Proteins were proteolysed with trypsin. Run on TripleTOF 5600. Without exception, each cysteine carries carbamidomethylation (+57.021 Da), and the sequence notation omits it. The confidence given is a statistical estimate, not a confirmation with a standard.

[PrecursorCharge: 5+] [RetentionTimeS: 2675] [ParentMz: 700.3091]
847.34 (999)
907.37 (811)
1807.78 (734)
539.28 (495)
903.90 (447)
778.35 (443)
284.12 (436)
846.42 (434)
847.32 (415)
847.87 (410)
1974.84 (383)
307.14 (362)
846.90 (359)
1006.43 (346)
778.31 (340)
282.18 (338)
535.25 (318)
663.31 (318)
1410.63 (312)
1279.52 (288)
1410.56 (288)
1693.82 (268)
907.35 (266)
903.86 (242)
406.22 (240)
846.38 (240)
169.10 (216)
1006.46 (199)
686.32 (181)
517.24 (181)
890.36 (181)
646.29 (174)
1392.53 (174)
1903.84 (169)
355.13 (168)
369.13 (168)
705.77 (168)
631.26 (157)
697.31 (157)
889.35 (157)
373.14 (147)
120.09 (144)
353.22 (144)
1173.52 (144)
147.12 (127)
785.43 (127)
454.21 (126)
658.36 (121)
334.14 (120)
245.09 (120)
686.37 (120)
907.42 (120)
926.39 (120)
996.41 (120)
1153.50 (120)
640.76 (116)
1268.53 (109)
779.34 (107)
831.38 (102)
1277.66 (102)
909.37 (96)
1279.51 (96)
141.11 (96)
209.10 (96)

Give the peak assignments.
209.10 = b2+; 282.18 = LPA internal; 284.12 = PAD internal; 307.14 = y2+; 353.22 = PAIA internal; 369.13 = b3+; 373.14 = EDQ internal; 406.22 = y3+; 517.24 = y4-H2O+; 535.25 = y4+; 631.26 = b11-H2O++; 646.29 = y5-NH3+; 663.31 = y5+; 697.31 = y12-NH3++; 778.35 = y6+; 779.34 = b7-H2O+; 831.38 = b23+++; 846.42 = y15++; 847.34 = b15++; 890.36 = y7-NH3+; 903.90 = b16++; 907.37 = y7+; 907.42 = b25+++; 926.39 = b8+; 1006.46 = y8+; 1153.50 = y9+; 1268.53 = y10+; 1279.52 = b11+; 1410.56 = b12+; 1410.63 = y12+; 1903.84 = b17+; 1974.84 = b18+

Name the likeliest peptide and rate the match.
AHCLSEVEHDTMPADLPAIAADFVEDQEVCK
Reliability: 99%
Competing matches: none found

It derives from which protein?
Albumin (Alb, P07724), residues 311 to 341.

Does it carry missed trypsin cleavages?
Count: 0.